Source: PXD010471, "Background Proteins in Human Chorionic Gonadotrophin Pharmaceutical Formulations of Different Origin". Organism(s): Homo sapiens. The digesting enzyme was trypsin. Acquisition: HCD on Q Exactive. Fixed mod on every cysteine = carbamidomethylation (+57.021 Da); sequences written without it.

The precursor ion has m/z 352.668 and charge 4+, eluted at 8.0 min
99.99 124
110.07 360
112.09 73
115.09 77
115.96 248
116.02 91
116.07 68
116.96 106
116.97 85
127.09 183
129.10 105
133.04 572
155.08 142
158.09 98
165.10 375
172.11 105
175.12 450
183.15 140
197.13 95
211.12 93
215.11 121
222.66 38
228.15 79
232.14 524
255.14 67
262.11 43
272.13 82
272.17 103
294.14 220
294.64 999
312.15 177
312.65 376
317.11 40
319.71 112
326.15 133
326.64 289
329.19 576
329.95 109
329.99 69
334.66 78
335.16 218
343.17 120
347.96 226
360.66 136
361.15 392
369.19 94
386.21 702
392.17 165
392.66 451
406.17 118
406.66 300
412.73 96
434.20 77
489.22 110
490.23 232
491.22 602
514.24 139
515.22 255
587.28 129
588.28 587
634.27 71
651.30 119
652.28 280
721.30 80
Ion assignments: 175.12 y1 | 232.14 y2 | 329.19 y3 | 165.10 y3++ | 386.21 y4 | 228.15 b2 | 343.17 b3 | 515.22 b5 | 652.28 b6 | 326.64 b6++ | 406.66 b7++ | 158.09 y1-NH3 | 215.11 y2-NH3 | 369.19 y4-NH3 | 211.12 b2-NH3 | 634.27 b6-H2O | 110.07 immonium H | 112.09 immonium R-NH3 | 133.04 immonium C(cam)
Candidates, best first: {"ARN[Deamidated]GDHCPLGPGR": "95%"}
Modified residues: deamidation on N3
Formula: C56H90N22O19S
Theoretical neutral mass: 1406.6473 Da
Bonds covered: 9 of 12
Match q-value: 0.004
Protein match: Growth/differentiation factor 15 (GDF15, Q99988)
Residues: 197-209
Organism: Homo sapiens
Order taken from the database: A1-R2, G4-D5, P8-L9